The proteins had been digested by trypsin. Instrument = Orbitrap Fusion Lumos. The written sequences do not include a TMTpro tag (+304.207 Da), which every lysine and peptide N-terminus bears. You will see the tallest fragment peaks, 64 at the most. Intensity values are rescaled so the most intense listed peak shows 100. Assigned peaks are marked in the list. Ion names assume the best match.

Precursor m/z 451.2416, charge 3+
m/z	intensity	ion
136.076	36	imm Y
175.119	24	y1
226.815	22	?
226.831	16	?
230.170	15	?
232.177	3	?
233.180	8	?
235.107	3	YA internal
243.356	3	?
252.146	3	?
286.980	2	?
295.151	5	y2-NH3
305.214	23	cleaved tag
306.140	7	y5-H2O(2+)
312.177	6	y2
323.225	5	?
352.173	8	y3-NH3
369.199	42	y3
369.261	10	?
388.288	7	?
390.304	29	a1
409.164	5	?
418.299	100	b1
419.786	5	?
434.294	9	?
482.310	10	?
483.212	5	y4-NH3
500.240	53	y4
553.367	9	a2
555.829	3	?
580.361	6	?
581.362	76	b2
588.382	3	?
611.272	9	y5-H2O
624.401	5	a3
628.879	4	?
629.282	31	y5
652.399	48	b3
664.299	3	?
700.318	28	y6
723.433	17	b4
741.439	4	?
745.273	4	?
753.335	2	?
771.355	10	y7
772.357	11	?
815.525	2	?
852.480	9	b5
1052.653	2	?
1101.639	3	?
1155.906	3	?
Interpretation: IYAAEMGHR
Match confidence: 99%
Modified residues: only the fixed ones
Theoretical neutral mass: 1350.7039 Da
Precursor mass error: -0.7 ppm
Matched intensity: 77%
Cleavages seen: 8 of 8
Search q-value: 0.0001
Precursor neutral mass: 1350.703 Da